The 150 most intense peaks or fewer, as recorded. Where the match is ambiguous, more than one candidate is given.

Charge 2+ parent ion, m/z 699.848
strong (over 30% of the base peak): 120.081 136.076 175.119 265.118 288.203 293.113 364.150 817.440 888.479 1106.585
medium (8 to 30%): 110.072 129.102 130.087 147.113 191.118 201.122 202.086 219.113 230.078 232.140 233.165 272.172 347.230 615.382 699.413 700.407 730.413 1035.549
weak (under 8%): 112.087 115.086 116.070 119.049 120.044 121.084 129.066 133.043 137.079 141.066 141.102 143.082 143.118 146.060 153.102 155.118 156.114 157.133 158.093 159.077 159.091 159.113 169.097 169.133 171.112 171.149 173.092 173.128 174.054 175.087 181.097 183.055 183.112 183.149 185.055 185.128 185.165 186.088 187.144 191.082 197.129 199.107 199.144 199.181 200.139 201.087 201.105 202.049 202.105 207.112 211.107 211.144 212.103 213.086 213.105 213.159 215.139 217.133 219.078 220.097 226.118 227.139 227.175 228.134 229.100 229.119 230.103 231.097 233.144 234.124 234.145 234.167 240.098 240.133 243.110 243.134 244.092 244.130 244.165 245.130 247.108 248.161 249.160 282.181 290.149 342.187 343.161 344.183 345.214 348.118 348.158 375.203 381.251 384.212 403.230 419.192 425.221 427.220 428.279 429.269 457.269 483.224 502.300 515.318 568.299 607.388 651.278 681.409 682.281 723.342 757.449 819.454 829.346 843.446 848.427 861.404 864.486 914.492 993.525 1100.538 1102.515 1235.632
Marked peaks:
| m/z | ion |
|---|---|
| 175.119 | y(1) |
| 288.203 | y(2) |
| 403.230 | y(3) |
| 502.300 | y(4) |
| 615.382 | y(5) |
| 730.413 | y(6) |
| 817.440 | y(7) |
| 888.479 | y(8) |
| 1035.549 | y(9) |
| 1106.585 | y(10) |
| 1235.632 | y(11) |
| 293.113 | b(2) |
| 364.150 | b(3) |
| 158.093 | y(1)-NH3 |
| 651.278 | b(6)-H2O |
| 265.118 | a(2) |
| 141.066 | internal-AS-H2O |
| 159.077 | internal-AS |
| 173.092 | internal-EA-CO |
| 185.165 | internal-IV-CO |
| 191.118 | internal-AF-CO |
| 201.087 | internal-EA |
| 201.122 | internal-DI-CO |
| 213.159 | internal-IV |
| 219.113 | internal-AF |
| 229.119 | internal-DI |
| 290.149 | internal-AFA |
| 348.158 | internal-EAF |
| 419.192 | internal-EAFA |
| 112.087 | imm(R-NH3) |
| 120.081 | imm(F) |
| 136.076 | imm(Y) |
| 121.084 | imm(F) isotope |
| 137.079 | imm(Y) isotope |
Proposed peptide: YEAFASDIVDLR
Confidence: very strong, 99%
Lower-ranked matches: none
Modifications: none
Elemental formula: C63H95N15O21
Theoretical neutral mass: 1397.6827 Da
Matched intensity: 59%
Cleavages seen: 11 of 11
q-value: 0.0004
From protein: Rho-associated protein kinase let-502 (LOC118273703, A0A9R0DTQ2)
Protein's organism: Spodoptera frugiperda

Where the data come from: The study's record names Spodoptera frugiperda and Trichoplusia ni. The sample: strain: Sf21; material: cells; extract: tryptic peptides, high pH reversed-phase prefractionated; method: MaxQuant Andromeda peak list, HCD FTMS. Proteins were digested with trypsin. The software merged each recognised isotope cluster into one peak at charge 1.